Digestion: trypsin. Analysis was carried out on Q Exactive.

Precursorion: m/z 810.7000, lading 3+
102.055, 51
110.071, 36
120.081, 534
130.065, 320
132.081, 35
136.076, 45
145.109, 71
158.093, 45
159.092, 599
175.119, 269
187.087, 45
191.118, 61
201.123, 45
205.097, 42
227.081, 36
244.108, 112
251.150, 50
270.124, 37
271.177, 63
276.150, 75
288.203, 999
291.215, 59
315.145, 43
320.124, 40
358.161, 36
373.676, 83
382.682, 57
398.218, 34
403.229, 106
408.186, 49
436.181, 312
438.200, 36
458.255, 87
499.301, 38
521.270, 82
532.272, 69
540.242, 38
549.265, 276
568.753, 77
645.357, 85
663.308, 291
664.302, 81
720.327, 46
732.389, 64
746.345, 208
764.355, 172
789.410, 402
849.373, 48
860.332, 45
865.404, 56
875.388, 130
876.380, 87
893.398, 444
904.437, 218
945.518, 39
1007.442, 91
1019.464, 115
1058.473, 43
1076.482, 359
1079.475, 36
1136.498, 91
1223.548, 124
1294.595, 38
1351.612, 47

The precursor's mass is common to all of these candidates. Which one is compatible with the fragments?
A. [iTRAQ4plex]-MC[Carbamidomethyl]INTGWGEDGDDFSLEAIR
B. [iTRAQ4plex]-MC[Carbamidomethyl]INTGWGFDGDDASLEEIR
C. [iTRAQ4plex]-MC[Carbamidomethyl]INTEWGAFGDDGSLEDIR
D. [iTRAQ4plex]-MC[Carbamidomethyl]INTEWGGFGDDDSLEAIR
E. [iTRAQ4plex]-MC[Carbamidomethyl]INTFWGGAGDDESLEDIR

C.

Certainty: confident, 99%
Peak annotations:
immonium E	102.06
immonium F	120.08
whole tag	145.11
y1-NH3	158.09
immonium W	159.09
y1	175.12
SL internal	201.12
FG internal	205.10
WG internal	244.11
y2-NH3	271.18
b1	276.15
y2	288.20
WGA internal	315.15
FGD internal	320.12
LED internal	358.16
y3	403.23
a2	408.19
b2	436.18
a3	521.27
y4	532.27
b3	549.27
y5	645.36
b4	663.31
y6	732.39
b5-H2O	746.35
b5	764.36
y7	789.41
a6	865.40
b6-H2O	875.39
b6	893.40
y8	904.44
y9	1019.46
y10-H2O	1058.47
y10	1076.48
b7	1079.48
b8	1136.50
y11	1223.55
y12	1294.60
y13	1351.61